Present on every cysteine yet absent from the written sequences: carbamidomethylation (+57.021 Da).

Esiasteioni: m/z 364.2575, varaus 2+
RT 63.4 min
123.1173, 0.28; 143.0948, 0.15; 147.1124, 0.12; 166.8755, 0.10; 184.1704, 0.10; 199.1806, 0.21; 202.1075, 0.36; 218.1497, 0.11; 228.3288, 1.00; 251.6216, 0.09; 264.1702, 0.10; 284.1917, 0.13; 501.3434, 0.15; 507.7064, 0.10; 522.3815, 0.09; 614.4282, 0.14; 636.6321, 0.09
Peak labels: 147.1124 -> y_1 +K; 218.1497 -> y_2 +A; 501.3434 -> y_5 +LGL; 614.4282 -> y_6 +L; 199.1806 -> a_2
Ranking: {"ILLGLAK": 0.95}
Mods: none
Molecular formula: C35H66N8O8
Calculated mass: 726.5004 Da
Error: +0.1 ppm
Backbone bonds with an ion: 4 of 6
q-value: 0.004

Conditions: Sample: Kingella kingae PYKK081. Sample conditions: strain: KK03; genotype: wild type; material: purified type IV pili; medium: chocolate agar. Cleaved with trypsin. The mass spectrometer used for acquisition was Orbitrap Exploris 480.